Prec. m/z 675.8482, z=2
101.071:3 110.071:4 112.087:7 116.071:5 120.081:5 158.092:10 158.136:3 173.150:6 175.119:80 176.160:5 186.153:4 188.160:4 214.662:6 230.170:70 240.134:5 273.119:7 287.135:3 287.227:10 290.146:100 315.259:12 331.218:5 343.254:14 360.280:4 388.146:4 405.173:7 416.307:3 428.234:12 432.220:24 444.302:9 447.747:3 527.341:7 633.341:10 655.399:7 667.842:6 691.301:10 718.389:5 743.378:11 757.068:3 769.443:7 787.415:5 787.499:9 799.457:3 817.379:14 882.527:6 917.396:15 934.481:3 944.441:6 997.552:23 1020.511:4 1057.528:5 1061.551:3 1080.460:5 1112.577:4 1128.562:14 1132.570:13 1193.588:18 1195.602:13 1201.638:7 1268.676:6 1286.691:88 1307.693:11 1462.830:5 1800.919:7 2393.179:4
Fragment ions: 175.12 (y(1)), 290.15 (y(2)), 405.17 (y(3)), 343.25 (b(1)), 444.30 (b(2)), 1061.55 (b(7)), 158.09 (y(1)-NH3), 273.12 (y(2)-NH3), 388.15 (y(3)-NH3), 944.44 (y(8)-CH4SO), 527.34 (b(3)-CH4SO), 655.40 (b(4)-CH4SO), 769.44 (b(5)-CH4SO), 882.53 (b(6)-CH4SO), 997.55 (b(7)-CH4SO), 1112.58 (b(8)-CH4SO), 315.26 (a(1)), 416.31 (a(2)), 101.07 (imm Q), 112.09 (imm R-NH3), 230.17 (intact tag)
Rank 1: [TMT6plex]-ITM[Oxidation]QNLN[Deamidated]DR
Estimated confidence: 50%
Could also be: [TMT6plex]-LTM[Oxidation]QNLN[Deamidated]DR - 50%
These differ only by I and L, which have the same mass.

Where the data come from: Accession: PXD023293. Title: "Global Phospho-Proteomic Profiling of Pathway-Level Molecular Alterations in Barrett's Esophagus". Organism: Homo sapiens. Recorded for this sample: material: esophageal biopsy; multiplexed: Barrett's esophagus, paired adjacent normal and non-Barrett's control biopsies. Proteins were cut into peptides with trypsin. Spectrometer: Q Exactive HF-X. The software merged each recognised isotope cluster into one peak at charge 1.